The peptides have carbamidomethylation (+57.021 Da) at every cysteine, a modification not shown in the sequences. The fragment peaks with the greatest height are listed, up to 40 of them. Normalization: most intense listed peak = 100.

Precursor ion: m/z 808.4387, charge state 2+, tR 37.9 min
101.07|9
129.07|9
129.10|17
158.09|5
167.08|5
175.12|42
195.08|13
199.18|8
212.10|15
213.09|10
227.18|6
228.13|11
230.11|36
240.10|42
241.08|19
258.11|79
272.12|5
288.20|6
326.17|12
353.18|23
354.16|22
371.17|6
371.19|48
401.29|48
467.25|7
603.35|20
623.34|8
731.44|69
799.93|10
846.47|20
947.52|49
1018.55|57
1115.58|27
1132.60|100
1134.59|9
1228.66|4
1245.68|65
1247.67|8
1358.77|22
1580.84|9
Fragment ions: 101.07 [a1], 158.09 [y1-NH3], 175.12 [y1], 199.18 [int IL-CO], 227.18 [int IL], 228.13 [int LN], 230.11 [a2], 240.10 [b2-H2O], 241.08 [b2-NH3], 258.11 [b2], 288.20 [y2], 353.18 [b3-H2O], 354.16 [b3-NH3], 371.19 [b3], 401.29 [y3], 467.25 [b4-NH3], 603.35 [y5], 623.34 [y11(2+)], 731.44 [y6], 799.93 [p-NH3(2+)], 846.47 [y7], 947.52 [y8], 1018.55 [y9], 1115.58 [y10-NH3], 1132.60 [y10], 1228.66 [y11-NH3], 1245.68 [y11], 1358.77 [y12]
Sequence: QEILNATDKSDIIR
Conf.: 0.99
Alternatives: n/a
Explained intensity: 88%
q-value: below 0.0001
Precursor neutral mass: 1614.863 Da
Stretches of unproven order: Q1-E2, S10-D11

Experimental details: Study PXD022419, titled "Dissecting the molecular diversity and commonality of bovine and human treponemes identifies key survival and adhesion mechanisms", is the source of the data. The sample: material: cell pellet. Proteolysis: trypsin. The instrument used was Q Exactive.